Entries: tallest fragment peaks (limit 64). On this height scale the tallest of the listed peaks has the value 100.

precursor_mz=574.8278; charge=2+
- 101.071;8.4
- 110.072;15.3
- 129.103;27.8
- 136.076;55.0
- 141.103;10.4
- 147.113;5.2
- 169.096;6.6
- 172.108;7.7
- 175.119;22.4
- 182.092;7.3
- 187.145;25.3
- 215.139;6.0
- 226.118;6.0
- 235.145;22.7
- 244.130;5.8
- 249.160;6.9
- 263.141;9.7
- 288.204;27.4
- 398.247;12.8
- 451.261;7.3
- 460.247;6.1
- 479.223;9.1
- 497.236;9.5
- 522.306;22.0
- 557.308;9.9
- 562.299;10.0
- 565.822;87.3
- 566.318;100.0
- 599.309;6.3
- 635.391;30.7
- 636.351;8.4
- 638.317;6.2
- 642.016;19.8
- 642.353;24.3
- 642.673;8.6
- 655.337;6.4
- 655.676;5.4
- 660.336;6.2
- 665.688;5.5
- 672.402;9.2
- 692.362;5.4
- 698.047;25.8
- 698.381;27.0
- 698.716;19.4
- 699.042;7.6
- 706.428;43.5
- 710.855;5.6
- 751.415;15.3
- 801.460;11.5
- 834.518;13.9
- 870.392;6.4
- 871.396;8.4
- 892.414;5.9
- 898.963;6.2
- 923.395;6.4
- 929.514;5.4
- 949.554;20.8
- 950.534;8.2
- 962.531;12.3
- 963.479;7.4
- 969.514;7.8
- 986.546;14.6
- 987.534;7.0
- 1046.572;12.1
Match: QADKALAYLR (99%)
Modifications: none | Formula: C51H85N15O15 | Share of listed intensity explained: 49% | Backbone bonds with an ion: 8 of 9 | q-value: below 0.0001 | Protein: Signal transduction histidine kinase, sporulation regulator SpoOB (DEACI_0043, A0A8S0WV81) | Location: 45-54 | Precursor neutral mass: 1147.641 Da | Residues whose order the peaks leave open: Q1-A2
Annotation:
101.071 → a1
136.076 → immonium Y
172.108 → a2
175.119 → y1
182.092 → b2-H2O
244.130 → internal DK
288.204 → y2
497.236 → b5-NH3
522.306 → y4
565.822 → precursor-H2O++
566.318 → precursor-NH3++
635.391 → y5
698.381 → b7
706.428 → y6
834.518 → y7
949.554 → y8

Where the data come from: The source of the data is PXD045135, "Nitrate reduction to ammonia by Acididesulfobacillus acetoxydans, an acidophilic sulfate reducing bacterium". The sample was sourced from Acididesulfobacillus acetoxydans. Recorded for this sample: strain: DSM 29876; material: cells; medium: anoxic basal medium with glycerol and yeast extract; time: mid-exponential phase; treatment: nitrate as electron acceptor (20 mM nitrate). Protease: trypsin. The fragmentation method was HCD, and the measurements were made on Orbitrap Exploris 480.